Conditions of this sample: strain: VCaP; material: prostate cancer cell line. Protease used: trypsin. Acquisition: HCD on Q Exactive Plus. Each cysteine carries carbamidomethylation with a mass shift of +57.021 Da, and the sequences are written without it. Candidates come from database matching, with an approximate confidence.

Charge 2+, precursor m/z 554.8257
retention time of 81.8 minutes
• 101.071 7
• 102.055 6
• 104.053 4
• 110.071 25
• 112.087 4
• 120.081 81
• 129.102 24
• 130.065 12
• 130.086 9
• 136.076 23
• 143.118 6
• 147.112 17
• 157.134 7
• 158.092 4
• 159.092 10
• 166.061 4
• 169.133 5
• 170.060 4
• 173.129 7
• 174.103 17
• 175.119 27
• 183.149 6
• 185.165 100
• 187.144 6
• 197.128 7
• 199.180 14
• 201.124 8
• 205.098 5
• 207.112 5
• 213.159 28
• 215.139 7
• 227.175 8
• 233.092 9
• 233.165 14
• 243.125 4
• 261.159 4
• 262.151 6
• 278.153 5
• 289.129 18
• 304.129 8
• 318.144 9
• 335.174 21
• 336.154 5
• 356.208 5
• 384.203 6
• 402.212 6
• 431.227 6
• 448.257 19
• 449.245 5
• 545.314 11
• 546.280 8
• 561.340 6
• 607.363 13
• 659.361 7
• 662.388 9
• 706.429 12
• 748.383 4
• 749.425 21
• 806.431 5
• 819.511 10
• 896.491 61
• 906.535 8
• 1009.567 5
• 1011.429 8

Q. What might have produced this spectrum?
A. VIFSTLLGMK
Reliability: almost certain
Also possible: none

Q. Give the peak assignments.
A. 147.112 [y1], 278.153 [y2], 335.174 [y3], 448.257 [y4], 561.340 [y5], 662.388 [y6], 749.425 [y7], 896.491 [y8], 1009.567 [y9], 213.159 [b2], 129.102 [y1-H2O], 130.086 [y1-NH3], 318.144 [y3-NH3], 431.227 [y4-NH3], 185.165 [a2], 187.144 [internal TL-CO], 197.128 [internal TL-H2O], 199.180 [internal LL-CO], 215.139 [internal TL], 227.175 [internal LL], 233.165 [internal IF-CO], 261.159 [internal IF], 336.154 [internal FST], 104.053 [imm M], 120.081 [imm F]

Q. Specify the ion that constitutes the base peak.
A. m/z 185.165 is due to a2, that is, the first 2 residues (VI), charge 1+, minus CO.

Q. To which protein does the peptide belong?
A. Centromere protein L (CENPL, Q8N0S6), residues 119 to 128.

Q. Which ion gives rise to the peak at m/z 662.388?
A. For m/z 662.388, the assignment is y6: the last 6 residues (TLLGMK), charge 1+.

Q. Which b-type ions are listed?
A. b2.